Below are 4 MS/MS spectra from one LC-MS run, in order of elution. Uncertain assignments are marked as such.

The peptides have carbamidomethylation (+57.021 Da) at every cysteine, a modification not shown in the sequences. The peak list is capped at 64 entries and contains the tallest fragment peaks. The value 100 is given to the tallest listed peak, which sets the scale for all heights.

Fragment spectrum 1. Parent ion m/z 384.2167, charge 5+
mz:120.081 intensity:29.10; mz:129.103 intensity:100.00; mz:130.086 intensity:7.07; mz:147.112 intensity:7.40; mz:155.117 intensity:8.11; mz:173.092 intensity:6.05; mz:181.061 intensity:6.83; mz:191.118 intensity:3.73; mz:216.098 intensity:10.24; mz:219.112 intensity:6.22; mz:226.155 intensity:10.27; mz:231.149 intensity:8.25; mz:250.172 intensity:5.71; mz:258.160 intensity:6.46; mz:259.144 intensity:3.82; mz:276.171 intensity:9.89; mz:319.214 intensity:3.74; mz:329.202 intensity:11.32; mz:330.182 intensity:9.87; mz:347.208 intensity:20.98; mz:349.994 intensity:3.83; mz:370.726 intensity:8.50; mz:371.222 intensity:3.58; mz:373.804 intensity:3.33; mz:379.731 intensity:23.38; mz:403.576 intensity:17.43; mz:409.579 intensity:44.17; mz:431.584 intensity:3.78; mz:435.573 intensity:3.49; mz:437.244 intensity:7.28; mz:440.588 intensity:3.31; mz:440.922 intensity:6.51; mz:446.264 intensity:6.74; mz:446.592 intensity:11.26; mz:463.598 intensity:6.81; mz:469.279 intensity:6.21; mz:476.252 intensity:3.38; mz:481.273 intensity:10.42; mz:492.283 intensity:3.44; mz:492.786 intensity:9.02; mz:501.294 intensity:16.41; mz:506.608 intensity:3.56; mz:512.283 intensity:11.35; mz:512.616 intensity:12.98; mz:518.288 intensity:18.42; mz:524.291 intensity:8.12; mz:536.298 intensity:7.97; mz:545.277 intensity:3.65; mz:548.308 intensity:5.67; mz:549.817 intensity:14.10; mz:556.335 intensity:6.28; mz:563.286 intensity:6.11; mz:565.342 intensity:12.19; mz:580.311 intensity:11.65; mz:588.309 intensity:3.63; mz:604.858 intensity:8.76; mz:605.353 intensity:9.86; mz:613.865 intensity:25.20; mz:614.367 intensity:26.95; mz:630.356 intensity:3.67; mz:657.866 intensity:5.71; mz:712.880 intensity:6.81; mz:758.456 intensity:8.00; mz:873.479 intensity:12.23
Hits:
1) EATIMIQKSVRGWLQR as its M+1 isotope 0.25
Observed mass: 1916.047 Da (M+1 peak)
Ions assigned:
mz:120.081 intensity:29.10 assignment:none; mz:129.103 intensity:100.00 assignment:none; mz:130.086 intensity:7.07 assignment:none; mz:147.112 intensity:7.40 assignment:none; mz:155.117 intensity:8.11 assignment:none; mz:173.092 intensity:6.05 assignment:a2; mz:181.061 intensity:6.83 assignment:none; mz:191.118 intensity:3.73 assignment:none; mz:216.098 intensity:10.24 assignment:none; mz:219.112 intensity:6.22 assignment:none; mz:226.155 intensity:10.27 assignment:none; mz:231.149 intensity:8.25 assignment:none; mz:250.172 intensity:5.71 assignment:none; mz:258.160 intensity:6.46 assignment:none; mz:259.144 intensity:3.82 assignment:none; mz:276.171 intensity:9.89 assignment:none; mz:319.214 intensity:3.74 assignment:none; mz:329.202 intensity:11.32 assignment:none; mz:330.182 intensity:9.87 assignment:y5²⁺; mz:347.208 intensity:20.98 assignment:none; mz:349.994 intensity:3.83 assignment:none; mz:370.726 intensity:8.50 assignment:none; mz:371.222 intensity:3.58 assignment:none; mz:373.804 intensity:3.33 assignment:none; mz:379.731 intensity:23.38 assignment:none; mz:403.576 intensity:17.43 assignment:none; mz:409.579 intensity:44.17 assignment:none; mz:431.584 intensity:3.78 assignment:none; mz:435.573 intensity:3.49 assignment:none; mz:437.244 intensity:7.28 assignment:none; mz:440.588 intensity:3.31 assignment:none; mz:440.922 intensity:6.51 assignment:none; mz:446.264 intensity:6.74 assignment:none; mz:446.592 intensity:11.26 assignment:none; mz:463.598 intensity:6.81 assignment:none; mz:469.279 intensity:6.21 assignment:none; mz:476.252 intensity:3.38 assignment:none; mz:481.273 intensity:10.42 assignment:none; mz:492.283 intensity:3.44 assignment:y8-H2O²⁺; mz:492.786 intensity:9.02 assignment:y8-H2O²⁺+i; mz:501.294 intensity:16.41 assignment:y8²⁺; mz:506.608 intensity:3.56 assignment:none; mz:512.283 intensity:11.35 assignment:none; mz:512.616 intensity:12.98 assignment:none; mz:518.288 intensity:18.42 assignment:none; mz:524.291 intensity:8.12 assignment:none; mz:536.298 intensity:7.97 assignment:none; mz:545.277 intensity:3.65 assignment:none; mz:548.308 intensity:5.67 assignment:none; mz:549.817 intensity:14.10 assignment:none; mz:556.335 intensity:6.28 assignment:y9-H2O²⁺; mz:563.286 intensity:6.11 assignment:none; mz:565.342 intensity:12.19 assignment:y9²⁺; mz:580.311 intensity:11.65 assignment:none; mz:588.309 intensity:3.63 assignment:none; mz:604.858 intensity:8.76 assignment:none; mz:605.353 intensity:9.86 assignment:none; mz:613.865 intensity:25.20 assignment:none; mz:614.367 intensity:26.95 assignment:none; mz:630.356 intensity:3.67 assignment:none; mz:657.866 intensity:5.71 assignment:b12²⁺; mz:712.880 intensity:6.81 assignment:none; mz:758.456 intensity:8.00 assignment:none; mz:873.479 intensity:12.23 assignment:none

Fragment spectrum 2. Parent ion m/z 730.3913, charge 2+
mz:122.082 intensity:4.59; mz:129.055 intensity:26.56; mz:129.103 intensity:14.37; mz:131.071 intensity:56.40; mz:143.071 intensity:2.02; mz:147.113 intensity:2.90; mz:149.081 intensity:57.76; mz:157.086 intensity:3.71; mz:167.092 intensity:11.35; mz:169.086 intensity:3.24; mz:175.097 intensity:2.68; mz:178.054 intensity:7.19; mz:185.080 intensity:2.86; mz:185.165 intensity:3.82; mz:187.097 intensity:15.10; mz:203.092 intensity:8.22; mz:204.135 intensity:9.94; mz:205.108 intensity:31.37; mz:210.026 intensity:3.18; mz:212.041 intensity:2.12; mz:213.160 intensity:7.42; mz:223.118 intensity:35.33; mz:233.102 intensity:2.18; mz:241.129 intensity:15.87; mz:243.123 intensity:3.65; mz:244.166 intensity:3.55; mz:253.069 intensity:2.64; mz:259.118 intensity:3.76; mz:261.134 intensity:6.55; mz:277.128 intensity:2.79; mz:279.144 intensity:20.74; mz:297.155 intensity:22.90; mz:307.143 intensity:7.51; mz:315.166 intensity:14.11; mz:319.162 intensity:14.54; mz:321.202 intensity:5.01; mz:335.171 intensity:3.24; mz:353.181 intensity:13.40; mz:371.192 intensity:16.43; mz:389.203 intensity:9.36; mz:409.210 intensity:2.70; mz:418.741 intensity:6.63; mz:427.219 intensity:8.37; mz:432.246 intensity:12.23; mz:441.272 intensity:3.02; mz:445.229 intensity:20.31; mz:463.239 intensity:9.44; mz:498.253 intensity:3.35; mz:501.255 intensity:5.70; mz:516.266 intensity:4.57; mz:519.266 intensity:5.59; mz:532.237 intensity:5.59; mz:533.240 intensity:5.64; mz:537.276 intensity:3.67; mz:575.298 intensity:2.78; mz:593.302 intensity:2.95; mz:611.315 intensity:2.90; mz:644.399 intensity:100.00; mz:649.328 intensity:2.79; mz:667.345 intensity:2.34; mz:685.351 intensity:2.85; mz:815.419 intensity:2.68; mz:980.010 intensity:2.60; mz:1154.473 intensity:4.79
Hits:
1) KADWALRWIGDK as its M+1 isotope 0.40
Observed mass: 1458.768 Da (M+1 peak)
Ions assigned:
mz:122.082 intensity:4.59 assignment:none; mz:129.055 intensity:26.56 assignment:none; mz:129.103 intensity:14.37 assignment:y1-H2O; mz:131.071 intensity:56.40 assignment:none; mz:143.071 intensity:2.02 assignment:none; mz:147.113 intensity:2.90 assignment:y1; mz:149.081 intensity:57.76 assignment:none; mz:157.086 intensity:3.71 assignment:none; mz:167.092 intensity:11.35 assignment:none; mz:169.086 intensity:3.24 assignment:none; mz:175.097 intensity:2.68 assignment:none; mz:178.054 intensity:7.19 assignment:none; mz:185.080 intensity:2.86 assignment:none; mz:185.165 intensity:3.82 assignment:none; mz:187.097 intensity:15.10 assignment:none; mz:203.092 intensity:8.22 assignment:none; mz:204.135 intensity:9.94 assignment:none; mz:205.108 intensity:31.37 assignment:none; mz:210.026 intensity:3.18 assignment:none; mz:212.041 intensity:2.12 assignment:none; mz:213.160 intensity:7.42 assignment:none; mz:223.118 intensity:35.33 assignment:none; mz:233.102 intensity:2.18 assignment:none; mz:241.129 intensity:15.87 assignment:none; mz:243.123 intensity:3.65 assignment:none; mz:244.166 intensity:3.55 assignment:none; mz:253.069 intensity:2.64 assignment:none; mz:259.118 intensity:3.76 assignment:none; mz:261.134 intensity:6.55 assignment:none; mz:277.128 intensity:2.79 assignment:none; mz:279.144 intensity:20.74 assignment:none; mz:297.155 intensity:22.90 assignment:b3-H2O; mz:307.143 intensity:7.51 assignment:none; mz:315.166 intensity:14.11 assignment:b3; mz:319.162 intensity:14.54 assignment:y3; mz:321.202 intensity:5.01 assignment:none; mz:335.171 intensity:3.24 assignment:none; mz:353.181 intensity:13.40 assignment:none; mz:371.192 intensity:16.43 assignment:none; mz:389.203 intensity:9.36 assignment:none; mz:409.210 intensity:2.70 assignment:none; mz:418.741 intensity:6.63 assignment:none; mz:427.219 intensity:8.37 assignment:none; mz:432.246 intensity:12.23 assignment:y4; mz:441.272 intensity:3.02 assignment:none; mz:445.229 intensity:20.31 assignment:none; mz:463.239 intensity:9.44 assignment:none; mz:498.253 intensity:3.35 assignment:none; mz:501.255 intensity:5.70 assignment:none; mz:516.266 intensity:4.57 assignment:none; mz:519.266 intensity:5.59 assignment:none; mz:532.237 intensity:5.59 assignment:none; mz:533.240 intensity:5.64 assignment:none; mz:537.276 intensity:3.67 assignment:none; mz:575.298 intensity:2.78 assignment:none; mz:593.302 intensity:2.95 assignment:none; mz:611.315 intensity:2.90 assignment:none; mz:644.399 intensity:100.00 assignment:none; mz:649.328 intensity:2.79 assignment:none; mz:667.345 intensity:2.34 assignment:none; mz:685.351 intensity:2.85 assignment:none; mz:815.419 intensity:2.68 assignment:none; mz:980.010 intensity:2.60 assignment:none; mz:1154.473 intensity:4.79 assignment:none

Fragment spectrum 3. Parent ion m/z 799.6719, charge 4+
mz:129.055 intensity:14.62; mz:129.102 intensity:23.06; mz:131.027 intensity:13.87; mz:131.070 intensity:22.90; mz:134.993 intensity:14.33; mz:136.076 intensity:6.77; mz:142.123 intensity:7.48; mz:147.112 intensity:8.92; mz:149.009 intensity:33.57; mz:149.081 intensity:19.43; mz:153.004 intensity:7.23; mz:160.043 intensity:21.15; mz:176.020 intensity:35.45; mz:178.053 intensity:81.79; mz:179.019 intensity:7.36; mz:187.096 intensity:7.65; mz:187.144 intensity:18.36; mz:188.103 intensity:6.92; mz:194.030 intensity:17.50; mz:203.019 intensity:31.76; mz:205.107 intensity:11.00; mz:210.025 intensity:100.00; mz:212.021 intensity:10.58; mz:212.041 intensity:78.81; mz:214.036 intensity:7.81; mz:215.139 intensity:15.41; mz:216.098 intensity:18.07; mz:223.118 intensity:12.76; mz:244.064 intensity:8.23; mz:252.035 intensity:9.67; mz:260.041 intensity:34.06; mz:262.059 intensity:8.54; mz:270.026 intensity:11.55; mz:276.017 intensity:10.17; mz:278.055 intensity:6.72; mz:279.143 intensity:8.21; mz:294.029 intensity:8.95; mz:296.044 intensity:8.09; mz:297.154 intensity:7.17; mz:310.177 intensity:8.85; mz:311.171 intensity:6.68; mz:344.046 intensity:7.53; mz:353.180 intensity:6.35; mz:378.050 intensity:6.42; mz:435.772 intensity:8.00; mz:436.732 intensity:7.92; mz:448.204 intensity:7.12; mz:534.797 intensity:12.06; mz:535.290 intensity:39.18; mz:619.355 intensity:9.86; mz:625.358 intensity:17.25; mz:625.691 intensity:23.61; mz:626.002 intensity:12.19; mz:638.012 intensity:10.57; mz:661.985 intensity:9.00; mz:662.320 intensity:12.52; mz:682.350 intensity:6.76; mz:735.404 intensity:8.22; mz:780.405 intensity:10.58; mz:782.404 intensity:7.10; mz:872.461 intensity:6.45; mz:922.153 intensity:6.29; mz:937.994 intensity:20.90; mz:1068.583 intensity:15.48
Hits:
1) ITNTSAQITGQRPAPASSATATPVHSIPQYK as its M+2 isotope 0.85
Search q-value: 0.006
Observed mass: 3194.658 Da (M+2 peak)
Stretches of unproven order: I1-T2, N3-T4, S5-T22, P23-V24, S26-I27, P28-Q29
Ions assigned:
mz:129.055 intensity:14.62 assignment:none; mz:129.102 intensity:23.06 assignment:y1-H2O; mz:131.027 intensity:13.87 assignment:none; mz:131.070 intensity:22.90 assignment:none; mz:134.993 intensity:14.33 assignment:none; mz:136.076 intensity:6.77 assignment:imm. Y; mz:142.123 intensity:7.48 assignment:none; mz:147.112 intensity:8.92 assignment:y1; mz:149.009 intensity:33.57 assignment:none; mz:149.081 intensity:19.43 assignment:none; mz:153.004 intensity:7.23 assignment:none; mz:160.043 intensity:21.15 assignment:none; mz:176.020 intensity:35.45 assignment:none; mz:178.053 intensity:81.79 assignment:none; mz:179.019 intensity:7.36 assignment:none; mz:187.096 intensity:7.65 assignment:none; mz:187.144 intensity:18.36 assignment:a2; mz:188.103 intensity:6.92 assignment:none; mz:194.030 intensity:17.50 assignment:none; mz:203.019 intensity:31.76 assignment:none; mz:205.107 intensity:11.00 assignment:none; mz:210.025 intensity:100.00 assignment:none; mz:212.021 intensity:10.58 assignment:none; mz:212.041 intensity:78.81 assignment:none; mz:214.036 intensity:7.81 assignment:none; mz:215.139 intensity:15.41 assignment:b2; mz:216.098 intensity:18.07 assignment:none; mz:223.118 intensity:12.76 assignment:none; mz:244.064 intensity:8.23 assignment:none; mz:252.035 intensity:9.67 assignment:none; mz:260.041 intensity:34.06 assignment:none; mz:262.059 intensity:8.54 assignment:none; mz:270.026 intensity:11.55 assignment:none; mz:276.017 intensity:10.17 assignment:none; mz:278.055 intensity:6.72 assignment:none; mz:279.143 intensity:8.21 assignment:none; mz:294.029 intensity:8.95 assignment:none; mz:296.044 intensity:8.09 assignment:none; mz:297.154 intensity:7.17 assignment:none; mz:310.177 intensity:8.85 assignment:y2; mz:311.171 intensity:6.68 assignment:b3-H2O; mz:344.046 intensity:7.53 assignment:none; mz:353.180 intensity:6.35 assignment:none; mz:378.050 intensity:6.42 assignment:none; mz:435.772 intensity:8.00 assignment:none; mz:436.732 intensity:7.92 assignment:y7²⁺; mz:448.204 intensity:7.12 assignment:none; mz:534.797 intensity:12.06 assignment:y9²⁺; mz:535.290 intensity:39.18 assignment:y4; mz:619.355 intensity:9.86 assignment:none; mz:625.358 intensity:17.25 assignment:none; mz:625.691 intensity:23.61 assignment:none; mz:626.002 intensity:12.19 assignment:none; mz:638.012 intensity:10.57 assignment:none; mz:661.985 intensity:9.00 assignment:none; mz:662.320 intensity:12.52 assignment:none; mz:682.350 intensity:6.76 assignment:none; mz:735.404 intensity:8.22 assignment:y6; mz:780.405 intensity:10.58 assignment:none; mz:782.404 intensity:7.10 assignment:none; mz:872.461 intensity:6.45 assignment:y7; mz:922.153 intensity:6.29 assignment:y27³⁺; mz:937.994 intensity:20.90 assignment:none; mz:1068.583 intensity:15.48 assignment:y9

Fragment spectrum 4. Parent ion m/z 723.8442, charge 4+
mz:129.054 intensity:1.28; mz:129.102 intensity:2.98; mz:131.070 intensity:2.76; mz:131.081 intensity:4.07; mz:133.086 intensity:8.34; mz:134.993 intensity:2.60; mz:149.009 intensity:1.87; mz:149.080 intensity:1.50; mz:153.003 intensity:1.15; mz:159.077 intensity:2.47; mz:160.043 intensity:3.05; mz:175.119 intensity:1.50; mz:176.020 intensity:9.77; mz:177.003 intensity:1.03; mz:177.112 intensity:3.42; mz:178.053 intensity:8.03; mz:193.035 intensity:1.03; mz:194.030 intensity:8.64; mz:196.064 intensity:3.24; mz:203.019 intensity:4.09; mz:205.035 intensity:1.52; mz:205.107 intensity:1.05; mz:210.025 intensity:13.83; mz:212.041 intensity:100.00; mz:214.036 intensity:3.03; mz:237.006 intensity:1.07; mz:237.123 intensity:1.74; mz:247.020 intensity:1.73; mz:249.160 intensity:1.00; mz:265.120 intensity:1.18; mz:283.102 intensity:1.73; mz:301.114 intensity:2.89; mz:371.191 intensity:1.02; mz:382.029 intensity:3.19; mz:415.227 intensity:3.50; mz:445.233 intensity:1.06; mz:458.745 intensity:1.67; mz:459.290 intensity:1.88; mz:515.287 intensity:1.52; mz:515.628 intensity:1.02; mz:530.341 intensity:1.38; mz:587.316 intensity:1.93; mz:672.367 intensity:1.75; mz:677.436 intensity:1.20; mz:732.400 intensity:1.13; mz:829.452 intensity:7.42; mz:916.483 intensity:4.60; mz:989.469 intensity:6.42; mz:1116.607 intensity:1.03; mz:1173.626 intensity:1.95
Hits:
1) SAQGTESGKDSEQEN[+0.9840]GLGSLSPSDLNKR 0.50
2) SAQGTESGKDSEQENGLGSLSPSDLNKR as its M+1 isotope 0.35
Either deamidation, or the instrument picked a heavier isotope.
Source protein: Telomerase-binding protein EST1A (Smg6, P61406)
Protein's organism: Mus musculus
Observed mass: 2891.348 Da
Ions assigned (best match):
mz:129.054 intensity:1.28 assignment:none; mz:129.102 intensity:2.98 assignment:none; mz:131.070 intensity:2.76 assignment:none; mz:131.081 intensity:4.07 assignment:a2; mz:133.086 intensity:8.34 assignment:none; mz:134.993 intensity:2.60 assignment:none; mz:149.009 intensity:1.87 assignment:none; mz:149.080 intensity:1.50 assignment:none; mz:153.003 intensity:1.15 assignment:none; mz:159.077 intensity:2.47 assignment:b2; mz:160.043 intensity:3.05 assignment:none; mz:175.119 intensity:1.50 assignment:y1; mz:176.020 intensity:9.77 assignment:none; mz:177.003 intensity:1.03 assignment:none; mz:177.112 intensity:3.42 assignment:none; mz:178.053 intensity:8.03 assignment:none; mz:193.035 intensity:1.03 assignment:none; mz:194.030 intensity:8.64 assignment:none; mz:196.064 intensity:3.24 assignment:none; mz:203.019 intensity:4.09 assignment:none; mz:205.035 intensity:1.52 assignment:none; mz:205.107 intensity:1.05 assignment:none; mz:210.025 intensity:13.83 assignment:none; mz:212.041 intensity:100.00 assignment:none; mz:214.036 intensity:3.03 assignment:none; mz:237.006 intensity:1.07 assignment:none; mz:237.123 intensity:1.74 assignment:none; mz:247.020 intensity:1.73 assignment:none; mz:249.160 intensity:1.00 assignment:none; mz:265.120 intensity:1.18 assignment:none; mz:283.102 intensity:1.73 assignment:none; mz:301.114 intensity:2.89 assignment:none; mz:371.191 intensity:1.02 assignment:none; mz:382.029 intensity:3.19 assignment:none; mz:415.227 intensity:3.50 assignment:y7²⁺; mz:445.233 intensity:1.06 assignment:none; mz:458.745 intensity:1.67 assignment:y8²⁺; mz:459.290 intensity:1.88 assignment:none; mz:515.287 intensity:1.52 assignment:y9²⁺; mz:515.628 intensity:1.02 assignment:none; mz:530.341 intensity:1.38 assignment:y4; mz:587.316 intensity:1.93 assignment:y11²⁺; mz:672.367 intensity:1.75 assignment:y13²⁺; mz:677.436 intensity:1.20 assignment:none; mz:732.400 intensity:1.13 assignment:y6; mz:829.452 intensity:7.42 assignment:y7; mz:916.483 intensity:4.60 assignment:y8; mz:989.469 intensity:6.42 assignment:none; mz:1116.607 intensity:1.03 assignment:y10; mz:1173.626 intensity:1.95 assignment:y11

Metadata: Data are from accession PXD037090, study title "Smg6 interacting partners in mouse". Sample origin: Mus musculus. Sample conditions: material: testis lysate; treatment: immunoprecipitation with anti-SMG6. Protease: trypsin. Peptides were fragmented with HCD and the spectra were recorded on LTQ Orbitrap Elite.